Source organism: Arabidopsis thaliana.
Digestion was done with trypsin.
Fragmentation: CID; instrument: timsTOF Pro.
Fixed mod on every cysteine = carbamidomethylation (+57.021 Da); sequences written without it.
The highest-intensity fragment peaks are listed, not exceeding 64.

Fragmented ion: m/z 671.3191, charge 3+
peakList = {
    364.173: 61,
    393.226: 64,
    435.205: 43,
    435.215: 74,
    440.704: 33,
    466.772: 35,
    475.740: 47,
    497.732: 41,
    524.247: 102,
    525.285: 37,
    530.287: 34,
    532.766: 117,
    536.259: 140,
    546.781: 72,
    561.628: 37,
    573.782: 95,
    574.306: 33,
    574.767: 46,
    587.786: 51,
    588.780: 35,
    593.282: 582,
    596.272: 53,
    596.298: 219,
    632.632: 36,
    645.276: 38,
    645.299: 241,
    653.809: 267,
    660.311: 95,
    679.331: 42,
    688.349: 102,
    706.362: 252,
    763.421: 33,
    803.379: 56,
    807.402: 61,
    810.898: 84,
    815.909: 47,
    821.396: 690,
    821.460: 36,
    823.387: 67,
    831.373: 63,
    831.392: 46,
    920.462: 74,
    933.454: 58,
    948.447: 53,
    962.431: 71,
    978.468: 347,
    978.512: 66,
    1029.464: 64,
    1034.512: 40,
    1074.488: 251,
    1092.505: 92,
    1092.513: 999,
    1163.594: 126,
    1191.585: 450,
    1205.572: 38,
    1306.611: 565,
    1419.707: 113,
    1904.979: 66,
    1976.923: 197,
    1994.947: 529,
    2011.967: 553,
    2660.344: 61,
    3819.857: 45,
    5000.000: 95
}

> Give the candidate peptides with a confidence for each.
VGVHHYNGNNVDLGTACGK
How sure: near certain, 99%

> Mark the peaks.
  364.173 y_3
  435.205 y_4
  536.259 y_5
  593.282 y_6
  706.362 y_7
  821.396 y_8
  920.462 y_9
  1034.512 y_10
  574.767 y_11(2+)
  1205.572 y_12
  660.311 y_13(2+)
  393.226 b_4
  530.287 b_5
  807.402 b_7
  978.468 b_9
  1092.505 b_10
  1191.585 b_11
  596.298 b_11(2+)
  1306.611 b_12
  653.809 b_12(2+)
  1419.707 b_13
  688.349 y_7-H2O
  803.379 y_8-H2O
  948.447 y_18-NH3(2+)
  1074.488 b_10-H2O
  587.786 b_11-NH3(2+)
  645.299 b_12-NH3(2+)
  815.909 b_16-H2O(2+)
  1163.594 a_11
  2011.967 parent

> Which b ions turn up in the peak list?
b4, b5, b7, b9, b10, b11, b12 and b13.

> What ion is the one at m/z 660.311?
m/z 660.311 is identified as y_13(2+), representing the last 13 residues (NGNNVDLGTACGK), charge 2+.

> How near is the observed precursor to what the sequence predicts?
Compared with the calculated m/z (671.3183), the error amounts to +1.2 ppm.